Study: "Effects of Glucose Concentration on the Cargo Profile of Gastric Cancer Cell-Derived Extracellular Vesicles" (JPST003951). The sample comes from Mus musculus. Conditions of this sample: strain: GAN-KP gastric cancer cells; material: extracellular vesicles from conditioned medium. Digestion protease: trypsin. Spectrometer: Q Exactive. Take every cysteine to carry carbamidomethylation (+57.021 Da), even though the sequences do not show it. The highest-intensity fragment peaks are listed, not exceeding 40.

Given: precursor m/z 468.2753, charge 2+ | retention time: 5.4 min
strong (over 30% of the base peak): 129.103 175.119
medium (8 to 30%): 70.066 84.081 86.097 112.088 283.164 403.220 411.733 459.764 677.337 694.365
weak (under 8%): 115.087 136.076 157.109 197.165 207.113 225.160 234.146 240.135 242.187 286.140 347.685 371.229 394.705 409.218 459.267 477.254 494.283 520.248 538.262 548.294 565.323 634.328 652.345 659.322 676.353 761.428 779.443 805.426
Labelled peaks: 175.119 is y_1; 494.283 is y_3; 565.323 is y_4; 283.164 is y_4++; 694.365 is y_5; 347.685 is y_5++; 411.733 is y_6++; 242.187 is b_2; 371.229 is b_3; 761.428 is b_6; 157.109 is y_1-H2O; 477.254 is y_3-NH3; 548.294 is y_4-NH3; 676.353 is y_5-H2O; 677.337 is y_5-NH3; 805.426 is y_6-NH3; 403.220 is y_6-NH3++; 225.160 is b_2-NH3; 459.267 is precursor-H2O++; 459.764 is precursor-NH3++; 520.248 is int EAYR; 84.081 is K-NH3 immonium; 86.097 is L/I immonium; 112.088 is R-NH3 immonium; 136.076 is Y immonium
Top candidate: LKEAYRR, 99%
Mass error: +1.3 ppm
Bonds covered: 5 of 6
Order taken from the database: Y5-R6